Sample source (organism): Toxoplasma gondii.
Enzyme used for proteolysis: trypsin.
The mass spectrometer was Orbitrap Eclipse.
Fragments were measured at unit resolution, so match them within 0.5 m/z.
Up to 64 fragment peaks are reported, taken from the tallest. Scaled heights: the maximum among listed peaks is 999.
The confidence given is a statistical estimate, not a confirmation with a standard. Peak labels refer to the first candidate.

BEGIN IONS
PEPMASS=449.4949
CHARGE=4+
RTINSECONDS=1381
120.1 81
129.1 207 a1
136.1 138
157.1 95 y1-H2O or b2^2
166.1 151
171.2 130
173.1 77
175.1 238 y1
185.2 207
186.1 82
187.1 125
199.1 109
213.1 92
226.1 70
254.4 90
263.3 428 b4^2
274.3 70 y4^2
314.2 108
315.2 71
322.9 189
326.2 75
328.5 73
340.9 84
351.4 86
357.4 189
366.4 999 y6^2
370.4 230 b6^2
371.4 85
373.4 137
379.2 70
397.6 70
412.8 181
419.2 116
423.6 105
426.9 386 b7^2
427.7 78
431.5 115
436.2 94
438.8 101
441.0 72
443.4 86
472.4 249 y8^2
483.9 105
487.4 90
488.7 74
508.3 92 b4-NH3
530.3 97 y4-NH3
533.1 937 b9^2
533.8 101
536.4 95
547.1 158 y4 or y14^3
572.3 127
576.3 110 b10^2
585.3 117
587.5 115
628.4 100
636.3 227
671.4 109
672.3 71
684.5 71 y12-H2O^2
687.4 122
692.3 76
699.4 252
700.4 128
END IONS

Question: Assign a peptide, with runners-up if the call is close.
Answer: RRPDLTLPDSPSERR (0.99)

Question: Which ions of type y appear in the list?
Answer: y1, y4, y6 and y8.

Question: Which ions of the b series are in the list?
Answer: b4, b6, b7, b9 and b10.

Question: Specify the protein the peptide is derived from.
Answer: Kinesin motor domain-containing protein (TGME49_267370, S8EYX5), residues 555 to 569.

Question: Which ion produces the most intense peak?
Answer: That peak, m/z 366.4, is y6^2: the last 6 residues (SPSERR), charge 2+.